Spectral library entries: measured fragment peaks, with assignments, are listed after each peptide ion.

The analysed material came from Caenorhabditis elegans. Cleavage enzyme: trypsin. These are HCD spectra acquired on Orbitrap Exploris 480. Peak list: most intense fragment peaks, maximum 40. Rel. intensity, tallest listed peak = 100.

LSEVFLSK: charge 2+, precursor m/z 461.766
120.081;18 "Imm-F"
125.567;6
129.102;19 "y1-18"
136.075;18
143.117;10
147.113;17 "y1"
158.092;26
168.047;6
170.450;6
171.631;5
173.128;45 "a2"
173.155;7
175.118;8
183.113;12 "b2-18"
186.086;16
201.122;25 "b2"
217.080;7 "internal SE"
234.143;29 "y2"
312.156;10 "b3-18"
316.149;24 "internal SEV"
347.227;15 "y3"
358.173;7 "internal EVF-18"
376.187;13 "internal EVF"
494.294;27 "y4"
593.365;27 "y5"
623.329;22
704.382;11
722.411;48 "y6"
736.414;24
791.421;12 "y7-18"
809.434;100 "y7"
819.425;11
Confidence: 0.99

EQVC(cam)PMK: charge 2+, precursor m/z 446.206
129.065;44
129.101;24 "y1-18"
130.086;17 "y1-17"
133.042;26 "Imm-C(cam)"
136.075;7
143.117;16
145.096;15
147.112;38 "y1"
173.091;9
175.119;11
195.076;7
201.104;10 "internal PM-28"
202.082;8
212.102;16
223.154;37
229.100;10 "internal PM"
240.097;55 "b2-18"
246.156;6
251.149;17
258.107;8 "b2"
272.172;10
278.152;19 "y2"
294.143;11
311.170;12
339.165;22 "b3-18"
372.680;6
375.204;100 "y3"
389.132;7 "internal C(cam)PM"
402.217;9
456.289;6
471.264;10
517.218;10
518.207;12 "y4-17"
535.234;54 "y4"
543.322;20
634.302;42 "y5"
641.369;56
721.370;8
745.333;11 "y6-17"
754.453;19
Confidence: 0.98

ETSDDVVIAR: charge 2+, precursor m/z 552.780
129.102;11
136.075;100
136.088;6
140.070;8
147.112;6
175.118;9 "y1"
185.091;13
187.144;10
192.101;32
203.102;6 "a2"
204.133;6
213.087;7 "b2-18"
234.144;9
237.122;52
246.155;11 "y2"
247.107;13
265.118;23
303.494;6
322.187;10
359.239;14 "y3"
397.207;8
455.129;9
458.306;24 "y4"
484.239;10
485.283;27
521.246;9
530.169;8 "b5-18"
543.741;11
544.243;12
557.377;10 "y5"
574.205;13
613.280;16
659.294;8
672.402;9 "y6"
728.305;51 "b7-18"
787.427;9 "y7"
841.390;73 "b8-18"
874.456;21 "y8"
924.431;6
942.431;40
Confidence: 0.99